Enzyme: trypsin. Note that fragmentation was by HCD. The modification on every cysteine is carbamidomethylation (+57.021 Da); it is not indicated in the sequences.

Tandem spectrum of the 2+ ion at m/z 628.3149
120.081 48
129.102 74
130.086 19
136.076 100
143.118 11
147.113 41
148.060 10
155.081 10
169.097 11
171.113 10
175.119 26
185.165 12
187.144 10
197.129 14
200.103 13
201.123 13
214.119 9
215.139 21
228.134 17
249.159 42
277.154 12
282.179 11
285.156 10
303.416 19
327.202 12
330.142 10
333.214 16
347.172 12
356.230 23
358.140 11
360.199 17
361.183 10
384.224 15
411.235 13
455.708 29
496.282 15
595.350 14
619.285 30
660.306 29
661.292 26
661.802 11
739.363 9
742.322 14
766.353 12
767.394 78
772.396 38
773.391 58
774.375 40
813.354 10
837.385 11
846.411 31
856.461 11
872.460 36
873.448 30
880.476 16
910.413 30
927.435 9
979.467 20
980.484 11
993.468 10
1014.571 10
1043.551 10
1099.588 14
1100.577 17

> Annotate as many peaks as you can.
[(147.113, "y1"), (333.214, "y3"), (496.282, "y4"), (595.350, "y5"), (767.394, "y7"), (880.476, "y8"), (1043.551, "y9"), (661.292, "b6"), (129.102, "y1-H2O"), (130.086, "y1-NH3"), (347.172, "y6-NH3^2"), (358.140, "b3-H2O"), (136.076, "immonium Y")]

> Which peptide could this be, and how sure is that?
  (pyro)-QTYLGDVYSVK [near certain, 99%]
Apparently also in the isolation window: GVGGLVINADGQR/2 at m/z 628.34, with y1 175.119, b3 214.119, y3 360.199, b5 384.224, y6 660.306, y7 773.391, y8 872.460, y11 1099.588